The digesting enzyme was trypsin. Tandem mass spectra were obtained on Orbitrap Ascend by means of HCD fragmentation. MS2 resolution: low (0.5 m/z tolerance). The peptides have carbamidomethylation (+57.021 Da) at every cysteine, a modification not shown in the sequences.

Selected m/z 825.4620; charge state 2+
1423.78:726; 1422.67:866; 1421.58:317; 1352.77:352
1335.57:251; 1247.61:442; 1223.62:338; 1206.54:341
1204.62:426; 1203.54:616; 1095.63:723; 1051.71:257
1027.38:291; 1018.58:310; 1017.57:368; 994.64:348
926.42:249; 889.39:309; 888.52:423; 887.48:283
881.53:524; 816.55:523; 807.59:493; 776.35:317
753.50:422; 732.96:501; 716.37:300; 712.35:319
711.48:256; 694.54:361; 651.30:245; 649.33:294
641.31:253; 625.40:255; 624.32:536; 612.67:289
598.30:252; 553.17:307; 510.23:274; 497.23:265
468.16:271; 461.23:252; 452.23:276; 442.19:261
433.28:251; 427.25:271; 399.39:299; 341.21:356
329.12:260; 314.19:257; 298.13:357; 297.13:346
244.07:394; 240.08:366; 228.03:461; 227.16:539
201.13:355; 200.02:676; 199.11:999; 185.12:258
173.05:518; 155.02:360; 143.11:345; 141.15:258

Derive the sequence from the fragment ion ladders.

With a charge of 2+, the precursor at m/z 825.4620 amounts to 1648.909 Da as a neutral molecule.

y ions read from the C-terminal end; the starting point is water plus a proton (19.018):
y? 155.02: +136.00 = an unread stretch
y? 510.23: +355.21 = an unread stretch
y? 624.32: +114.09 = N
y? 753.50: +129.18 = E
y? 881.53: +128.03 = K/Q
y? 994.64: +113.11 = L/I
y? 1095.63: +100.99 = T
y? 1223.62: +127.99 = K/Q
y? 1352.77: +129.15 = E
y? 1423.78: +71.01 = A
From the final y ion to the full peptide (MH+): 226.14 = tentatively E + P, or L/I + L/I, order unknown

b ions, from the N-terminus, starting at a proton (1.007):
b2 227.16: +226.15 = tentatively E + P, or L/I + L/I, order unknown
b3 298.13: +70.97 = A
b4 427.25: +129.12 = E

These steps get as far as <226.15>AE(K/Q)TL(K/Q)EN<355.21><136.00>, leaving the gaps open. Read L as L or I.

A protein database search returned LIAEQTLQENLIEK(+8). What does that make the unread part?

226.15 = LI (calculated 226.168)
355.21 = LIE (calculated 355.211)
136.00 = K(+8) (calculated 136.109)
Peptide mass: 1648.913 Da (calculated).

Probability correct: 0.99
Ions assigned: y(1) = 155.02 | a(2) = 199.11 | b(2) = 227.16 | b(3) = 298.13 | a(4) = 399.39 | b(4) = 427.25 | y(4) = 510.23 | y(10) 2+ = 612.67 | y(5) = 624.32 | y(5) 13C = 625.40 | y(12) 2+ = 712.35 | y(6) = 753.50 | prec-H2O 2+ = 816.55 | y(7) = 881.53 | y(8) = 994.64 | y(9) = 1095.63 | y(10) = 1223.62 | y(11)-NH3 = 1335.57 | y(11) = 1352.77 | y(12) = 1423.78